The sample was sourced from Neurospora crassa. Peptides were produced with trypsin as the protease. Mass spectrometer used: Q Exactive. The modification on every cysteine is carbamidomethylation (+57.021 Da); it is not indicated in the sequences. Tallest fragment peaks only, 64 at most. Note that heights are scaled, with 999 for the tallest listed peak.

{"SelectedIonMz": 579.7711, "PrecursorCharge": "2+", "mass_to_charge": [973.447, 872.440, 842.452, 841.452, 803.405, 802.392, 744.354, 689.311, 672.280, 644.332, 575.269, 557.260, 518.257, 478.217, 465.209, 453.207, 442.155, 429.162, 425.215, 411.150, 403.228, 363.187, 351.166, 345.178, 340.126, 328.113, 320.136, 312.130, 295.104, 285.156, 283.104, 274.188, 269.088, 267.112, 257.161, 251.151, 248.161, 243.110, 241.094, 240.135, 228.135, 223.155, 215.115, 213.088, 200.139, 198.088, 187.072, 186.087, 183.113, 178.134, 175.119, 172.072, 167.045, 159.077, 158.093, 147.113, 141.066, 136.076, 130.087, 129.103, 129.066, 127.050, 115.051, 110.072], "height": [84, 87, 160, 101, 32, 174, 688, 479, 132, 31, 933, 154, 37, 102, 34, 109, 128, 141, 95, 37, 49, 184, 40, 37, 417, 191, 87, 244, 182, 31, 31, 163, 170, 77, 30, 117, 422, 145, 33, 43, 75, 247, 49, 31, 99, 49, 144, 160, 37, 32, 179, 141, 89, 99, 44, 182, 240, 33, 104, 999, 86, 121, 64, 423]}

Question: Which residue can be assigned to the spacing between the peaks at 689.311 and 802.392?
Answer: The spacing comes out at 113.081. That corresponds to leucine or isoleucine (L/I), residue mass 113.084.

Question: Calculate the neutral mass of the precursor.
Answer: 1157.528 Da, i.e. (m/z − 1.00728) × 2.

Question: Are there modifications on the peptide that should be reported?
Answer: Negative.

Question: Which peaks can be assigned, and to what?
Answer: y1 = 147.113; y2 = 248.161; y3 = 363.187; y4 = 478.217; y5 = 575.269; y6 = 689.311; y7 = 802.392; y9 = 973.447; b2 = 115.051; b3 = 186.087; b4 = 243.110; y1-H2O = 129.103; y1-NH3 = 130.087; y3-H2O = 345.178; y5-H2O = 557.260; y6-NH3 = 672.280; b5-NH3 = 340.126; b6-NH3 = 453.207; a3 = 158.093; a4 = 215.115; GNI internal = 285.156; PDD internal = 328.113; PDDT internal = 429.162; NPDD internal = 442.155

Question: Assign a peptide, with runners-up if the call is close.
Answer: GGAGNINPDDTK
Confidence: very high

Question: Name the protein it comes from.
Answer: Uncharacterized protein (NCU07503, Q7SG39), residues 11 to 22.

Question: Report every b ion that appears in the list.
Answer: b2, b3 and b4.

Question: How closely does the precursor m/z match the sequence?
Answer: Theory gives m/z 579.7729; the error is then -3.1 ppm.